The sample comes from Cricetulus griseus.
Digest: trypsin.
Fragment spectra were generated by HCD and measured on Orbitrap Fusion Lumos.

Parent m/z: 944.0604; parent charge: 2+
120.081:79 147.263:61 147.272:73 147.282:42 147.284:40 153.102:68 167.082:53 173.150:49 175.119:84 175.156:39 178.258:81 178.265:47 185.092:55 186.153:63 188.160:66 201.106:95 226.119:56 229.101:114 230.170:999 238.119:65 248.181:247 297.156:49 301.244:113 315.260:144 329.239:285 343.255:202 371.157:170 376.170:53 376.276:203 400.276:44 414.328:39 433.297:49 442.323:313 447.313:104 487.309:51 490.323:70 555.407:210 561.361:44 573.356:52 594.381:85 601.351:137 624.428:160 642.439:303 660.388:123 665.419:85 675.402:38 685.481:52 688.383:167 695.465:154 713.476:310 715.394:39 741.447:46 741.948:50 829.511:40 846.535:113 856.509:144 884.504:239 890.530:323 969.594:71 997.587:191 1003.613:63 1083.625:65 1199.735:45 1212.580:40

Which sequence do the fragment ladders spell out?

The precursor appears at m/z 944.0604 with charge 2+; its neutral mass is 1886.106 Da.

We read the y series from the C-terminus, starting from water plus a proton (19.018):
y1 376.276: +357.258 = K(+229.16)
y2 447.313: +71.037 = A
y3 594.381: +147.068 = F
y4 665.419: +71.038 = A
y6 890.530: +225.111 = possibly P + Q
y7 1003.613: +113.083 = L/I
y9 1199.735: +196.122 = possibly P + V
Delta (MH+ - last y): 687.38 = residues not identified by this step

b ladder (N-terminus first), start = proton (1.007):
b1 343.255: +342.248 = L/I with the terminal +229.16
b2 400.276: +57.021 = G
b3 487.309: +87.033 = S
b4 601.351: +114.042 = N
b5 688.383: +87.032 = S
b7 884.504: +196.121 = possibly P + V
b8 997.587: +113.083 = L/I

Partial sequence: (tmt)-LGSNS[196.121]L[225.111]AFAK(tmt). L = Leu or Ile.

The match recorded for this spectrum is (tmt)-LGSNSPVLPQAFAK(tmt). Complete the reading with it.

196.121: PV, 196.121 by calculation
225.111: PQ, 225.111 by calculation
The whole peptide comes to 1886.103 Da, against 1886.106 measured.

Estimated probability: 0.99
Ions assigned: 120.081 immonium F; 230.170 intact tag; 297.156 int. PQA; 315.260 a1; 343.255 b1; 376.276 y1; 400.276 b2; 447.313 y2; 487.309 b3; 573.356 a4; 594.381 y3; 601.351 b4; 660.388 a5; 665.419 y4; 688.383 b5; 856.509 a7; 884.504 b7; 890.530 y6; 969.594 a8; 997.587 b8; 1003.613 y7; 1199.735 y9